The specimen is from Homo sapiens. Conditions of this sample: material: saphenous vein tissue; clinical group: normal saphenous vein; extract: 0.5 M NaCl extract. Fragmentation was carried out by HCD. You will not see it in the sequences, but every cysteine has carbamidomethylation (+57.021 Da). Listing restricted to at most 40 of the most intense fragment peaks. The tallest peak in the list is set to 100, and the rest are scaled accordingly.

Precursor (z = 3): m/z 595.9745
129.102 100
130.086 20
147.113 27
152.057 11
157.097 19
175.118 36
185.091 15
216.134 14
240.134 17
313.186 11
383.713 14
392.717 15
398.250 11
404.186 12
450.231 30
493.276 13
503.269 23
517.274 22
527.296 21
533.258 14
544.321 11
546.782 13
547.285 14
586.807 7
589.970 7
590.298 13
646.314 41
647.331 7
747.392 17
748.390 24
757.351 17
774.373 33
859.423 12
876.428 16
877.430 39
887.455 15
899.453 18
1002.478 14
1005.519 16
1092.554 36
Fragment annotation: [(175.118, "y(1)"), (404.186, "y(3)"), (517.274, "y(4)"), (646.314, "y(5)"), (774.373, "y(6)"), (887.455, "y(7)"), (1002.478, "y(8)"), (398.250, "b(3)"), (527.296, "b(4)"), (392.717, "b(6)²⁺"), (899.453, "b(7)"), (450.231, "b(7)²⁺"), (757.351, "y(6)-NH3"), (383.713, "b(6)-H2O²⁺"), (589.970, "precursor-H2O³⁺"), (590.298, "precursor-NH3³⁺")]
Candidate sequences:
  RLQEKEDLQELNDR, 0.99
Error: -0.0 ppm | Species: Homo sapiens | Measured neutral mass: 1784.902 Da | Residues the ladder does not order: R1-Q3, K5-E6, N12-D13